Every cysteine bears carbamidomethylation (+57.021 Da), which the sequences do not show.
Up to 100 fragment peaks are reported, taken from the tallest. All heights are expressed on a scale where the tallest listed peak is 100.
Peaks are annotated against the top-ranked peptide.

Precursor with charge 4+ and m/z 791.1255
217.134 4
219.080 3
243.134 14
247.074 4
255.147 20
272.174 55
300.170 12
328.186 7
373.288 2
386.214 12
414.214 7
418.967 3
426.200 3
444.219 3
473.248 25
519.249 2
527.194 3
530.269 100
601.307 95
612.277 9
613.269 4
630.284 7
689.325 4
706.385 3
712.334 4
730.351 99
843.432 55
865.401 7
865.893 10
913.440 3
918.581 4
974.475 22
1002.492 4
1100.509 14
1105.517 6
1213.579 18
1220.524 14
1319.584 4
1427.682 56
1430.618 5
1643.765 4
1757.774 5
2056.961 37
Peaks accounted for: y2 at 272.174; y3 at 386.214; y4 at 473.248; y5 at 530.269; y6 at 601.307; y7 at 730.351; y8 at 843.432; y9 at 974.475; y10 at 1105.517; y11 at 1220.524; b2 at 300.170; b3 at 414.214; b5 at 630.284; b15^2+ at 865.401; b18 at 2056.961; y2-17 at 255.147; y7-18 at 712.334; b5-18 at 612.277; b5-17 at 613.269; b16-17^2+ at 913.440; DM-28 internal at 219.080; LE internal at 243.134; DM internal at 247.074; LVD internal at 328.186; PEAQ internal at 426.200
Shortlist:
1. WINSEPEAQREFGNALVDMMLEAGSNPR (prob. 99%)
Precursor mass error: +0.7 ppm | Neutral mass: 3160.473 Da | Residues whose order the peaks leave open: W1-I2, S4-E5, P6-A15, L16-V17, P27-R28

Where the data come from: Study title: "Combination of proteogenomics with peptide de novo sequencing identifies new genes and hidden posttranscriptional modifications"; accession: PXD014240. Source organism: Sordaria macrospora. The sample: strain: R19027 (wild type); genotype: wild type; genome: PRJNA391581; material: mycelium; time: 7 days; medium: BMM liquid medium; method: trypsin digestion, pH 8. The protease here was trypsin.